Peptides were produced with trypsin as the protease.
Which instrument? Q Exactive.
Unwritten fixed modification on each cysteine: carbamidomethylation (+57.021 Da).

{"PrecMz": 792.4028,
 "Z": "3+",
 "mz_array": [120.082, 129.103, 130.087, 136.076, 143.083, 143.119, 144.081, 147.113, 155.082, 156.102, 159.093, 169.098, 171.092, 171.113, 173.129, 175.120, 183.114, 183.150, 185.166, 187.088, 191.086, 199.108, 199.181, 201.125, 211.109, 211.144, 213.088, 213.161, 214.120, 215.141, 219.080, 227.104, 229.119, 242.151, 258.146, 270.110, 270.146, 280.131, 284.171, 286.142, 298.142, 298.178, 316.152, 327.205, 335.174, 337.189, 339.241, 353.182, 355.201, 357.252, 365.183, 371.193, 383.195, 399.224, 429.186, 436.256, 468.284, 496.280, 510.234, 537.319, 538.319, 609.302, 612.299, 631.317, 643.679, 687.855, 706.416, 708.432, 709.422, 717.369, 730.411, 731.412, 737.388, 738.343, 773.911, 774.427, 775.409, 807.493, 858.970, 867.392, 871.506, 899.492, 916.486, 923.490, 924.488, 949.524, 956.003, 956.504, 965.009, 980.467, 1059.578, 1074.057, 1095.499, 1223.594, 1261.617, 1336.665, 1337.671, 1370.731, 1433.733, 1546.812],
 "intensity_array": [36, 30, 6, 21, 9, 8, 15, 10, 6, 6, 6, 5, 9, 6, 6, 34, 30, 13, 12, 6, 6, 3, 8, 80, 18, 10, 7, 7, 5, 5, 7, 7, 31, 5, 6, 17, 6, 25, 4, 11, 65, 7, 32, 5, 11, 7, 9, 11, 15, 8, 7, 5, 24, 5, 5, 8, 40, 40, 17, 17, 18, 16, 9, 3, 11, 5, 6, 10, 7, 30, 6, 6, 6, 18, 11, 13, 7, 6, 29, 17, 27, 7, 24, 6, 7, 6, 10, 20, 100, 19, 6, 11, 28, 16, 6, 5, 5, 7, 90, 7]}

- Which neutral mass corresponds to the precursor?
  A neutral mass of 2374.187 Da follows from (m/z − 1.00728) × 3.

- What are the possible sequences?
  EVSMPN[+0.9840]GLLPLKDIEEVGYDR - 99%

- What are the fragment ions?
  imm(Y)	136.076
internal-GL-CO	143.119
internal-GL	171.113
y1	175.120
internal-LP-CO	183.150
internal-SM-CO	191.086
a2	201.125
b2-H2O	211.109
internal-LP	211.144
internal-PN[+0.9840]	213.088
internal-SM	219.080
y3++	227.104
b2	229.119
internal-PN[+0.9840]G	270.110
internal-N[+0.9840]GL	286.142
b3-H2O	298.142
b3	316.152
internal-PLK	339.241
internal-PN[+0.9840]GL	383.195
internal-N[+0.9840]GLL	399.224
b4-H2O	429.186
internal-PN[+0.9840]GLL	496.280
y4	510.234
y5	609.302
y10++	612.299
y12++	717.369
y6	738.343
y13++	773.911
y15++	858.970
y7	867.392
y16++	916.486
b17-H2O++	924.488
y17-H2O++	956.003
y17-NH3++	956.504
y17++	965.009
y8	980.467
y19++	1074.057
y9	1095.499
y10	1223.594
y11	1336.665
y11 M+1	1337.671
y12	1433.733
y13	1546.812

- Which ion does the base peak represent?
  m/z 965.009 is identified as y17++, representing the last 17 residues (PNGLLPLKDIEEVGYDR), charge 2+.

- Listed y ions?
  y1, y3, y4, y5, y6, y7, y8, y9, y10, y11, y12, y13, y15, y16, y17 and y19.

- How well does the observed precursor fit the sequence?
  That is an error of +5.9 ppm, since the calculated m/z is 792.3982.